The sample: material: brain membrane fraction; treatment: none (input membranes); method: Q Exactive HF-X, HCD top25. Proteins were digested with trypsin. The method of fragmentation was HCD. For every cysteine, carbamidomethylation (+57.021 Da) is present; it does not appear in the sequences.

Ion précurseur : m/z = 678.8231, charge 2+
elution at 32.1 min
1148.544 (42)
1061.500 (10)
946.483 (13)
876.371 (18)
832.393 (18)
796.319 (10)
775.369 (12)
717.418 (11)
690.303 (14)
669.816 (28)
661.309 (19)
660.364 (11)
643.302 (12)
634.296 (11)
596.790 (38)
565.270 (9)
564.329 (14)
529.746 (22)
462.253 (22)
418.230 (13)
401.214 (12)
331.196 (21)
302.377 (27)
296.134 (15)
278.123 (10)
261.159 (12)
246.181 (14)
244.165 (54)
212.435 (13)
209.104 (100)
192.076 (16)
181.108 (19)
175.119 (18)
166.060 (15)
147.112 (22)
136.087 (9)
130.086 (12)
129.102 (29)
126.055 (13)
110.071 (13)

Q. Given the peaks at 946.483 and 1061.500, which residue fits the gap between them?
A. It works out to 115.017, which fits aspartate (D) (residue mass 115.027).

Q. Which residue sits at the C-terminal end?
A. K, that is, lysine.

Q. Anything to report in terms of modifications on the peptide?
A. Yes. Modification(s): deamidation on Q12.

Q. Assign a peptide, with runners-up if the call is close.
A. AHSDGGDGVVSQ[Deamidated]VK
ID confidence: confident
Could also be: none in contention

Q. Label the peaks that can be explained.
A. {"immonium H": 110.071, "y1-H2O": 129.102, "y1-NH3": 130.086, "y1": 147.112, "a2": 181.108, "b2": 209.104, "y2": 246.181, "b3-H2O": 278.123, "b3": 296.134, "y4": 462.253, "y13-H2O++": 634.296, "y13++": 643.302, "precursor-H2O++": 669.816, "y7": 717.418, "b9": 796.319, "y10": 946.483, "y11": 1061.500, "y12": 1148.544}

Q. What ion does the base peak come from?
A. The identity of the m/z 209.104 peak is b2: the first 2 residues (AH), charge 1+.

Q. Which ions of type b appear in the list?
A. b2, b3 and b9.

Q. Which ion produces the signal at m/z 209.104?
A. For m/z 209.104, the assignment is b2: the first 2 residues (AH), charge 1+.